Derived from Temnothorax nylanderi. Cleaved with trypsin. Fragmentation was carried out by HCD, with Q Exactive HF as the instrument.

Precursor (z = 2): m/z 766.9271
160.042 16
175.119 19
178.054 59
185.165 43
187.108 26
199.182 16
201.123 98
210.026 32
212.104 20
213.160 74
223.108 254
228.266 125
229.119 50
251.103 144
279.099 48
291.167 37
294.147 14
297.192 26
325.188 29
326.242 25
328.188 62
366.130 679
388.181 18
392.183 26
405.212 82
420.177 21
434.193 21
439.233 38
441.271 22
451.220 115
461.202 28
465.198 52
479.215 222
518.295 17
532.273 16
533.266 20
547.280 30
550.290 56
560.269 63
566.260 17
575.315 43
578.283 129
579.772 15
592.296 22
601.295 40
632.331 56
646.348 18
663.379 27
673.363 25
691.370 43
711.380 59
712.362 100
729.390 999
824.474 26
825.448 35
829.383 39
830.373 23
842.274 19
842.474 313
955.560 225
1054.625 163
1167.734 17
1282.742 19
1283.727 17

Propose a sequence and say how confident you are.
SYDIVILPGGLNGSK (probable)

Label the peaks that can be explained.
y8 729.390, b3 366.130, y9 842.474, a2 223.108, y10 955.560, b4 479.215, y11 1054.625, b2 251.103, b5 578.283, a4 451.220, y8-NH3 712.362, DI-CO internal 201.123, y4 405.212, IV internal 213.160, b5-H2O 560.269, DIV internal 328.188, y8-H2O 711.380, y7 632.331, a5 550.290, DI internal 229.119, YD internal 279.099, IV-CO internal 185.165, y6 575.315, b6 691.370, PGGLN internal 439.233, y3 291.167, y9-NH3 825.448, LPGG internal 325.188, b4-H2O 461.202, YDI internal 392.183, IVI internal 326.242, b6-H2O 673.363, DIVI internal 441.271, PGG internal 212.104, y13 1282.742, y4-NH3 388.181, y5 518.295

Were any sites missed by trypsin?
None.